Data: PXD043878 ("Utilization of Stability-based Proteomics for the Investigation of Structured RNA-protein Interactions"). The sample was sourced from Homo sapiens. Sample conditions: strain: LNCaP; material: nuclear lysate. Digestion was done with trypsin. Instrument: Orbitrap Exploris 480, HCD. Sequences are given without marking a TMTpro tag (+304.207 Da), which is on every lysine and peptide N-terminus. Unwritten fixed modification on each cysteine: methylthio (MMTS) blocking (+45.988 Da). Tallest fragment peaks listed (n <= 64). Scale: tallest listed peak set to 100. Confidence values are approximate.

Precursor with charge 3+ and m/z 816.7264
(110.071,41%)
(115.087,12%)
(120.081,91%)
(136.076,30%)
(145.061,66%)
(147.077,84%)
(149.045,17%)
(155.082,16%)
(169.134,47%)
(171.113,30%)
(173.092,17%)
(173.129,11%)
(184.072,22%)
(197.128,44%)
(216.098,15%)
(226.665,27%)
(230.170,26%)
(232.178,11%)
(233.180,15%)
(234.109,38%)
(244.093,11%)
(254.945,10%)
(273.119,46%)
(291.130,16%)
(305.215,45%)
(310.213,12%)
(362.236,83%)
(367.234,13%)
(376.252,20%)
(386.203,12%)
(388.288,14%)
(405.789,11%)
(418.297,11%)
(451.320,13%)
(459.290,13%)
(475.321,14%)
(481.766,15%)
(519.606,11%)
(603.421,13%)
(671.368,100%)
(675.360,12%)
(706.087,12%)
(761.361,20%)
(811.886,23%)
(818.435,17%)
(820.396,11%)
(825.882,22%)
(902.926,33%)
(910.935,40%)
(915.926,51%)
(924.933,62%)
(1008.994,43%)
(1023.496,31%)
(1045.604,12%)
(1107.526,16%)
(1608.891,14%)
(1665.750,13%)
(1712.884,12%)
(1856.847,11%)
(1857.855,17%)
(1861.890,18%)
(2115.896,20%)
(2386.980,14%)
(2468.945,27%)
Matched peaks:
m/z 120.081: immonium F
m/z 145.061: internal GS
m/z 147.077: y_2
m/z 169.134: internal PV-CO
m/z 171.113: internal LG
m/z 197.128: internal PV
m/z 216.098: y_3-H2O
m/z 234.109: y_3
m/z 273.119: y_4-H2O
m/z 291.130: y_4
m/z 305.215: tag ion
m/z 310.213: internal PVL
m/z 362.236: b_1
m/z 367.234: internal PVLG
m/z 386.203: y_5-H2O
m/z 459.290: b_2
m/z 671.368: b_4
m/z 761.361: b_11^2
m/z 818.435: b_5
m/z 825.882: b_12^2
m/z 915.926: b_14-H2O^2
m/z 924.933: b_14^2
m/z 1107.526: b_8
Candidates, best first: {"GPPDFSSDEEREPTPVLGSGA": 0.99}
Mods: only the fixed ones | Calculated mass: 2447.1777 Da | Share of listed intensity explained: 56% | Protein match: Lamina-associated polypeptide 2, isoform alpha (TMPO, P42166) | Location: 61-81 | Peptide ends: one end was not made by the enzyme | Residues whose order the peaks leave open: P3-D4, S6-D8, E9-R11, P13-T14, P15-L17, G20-A21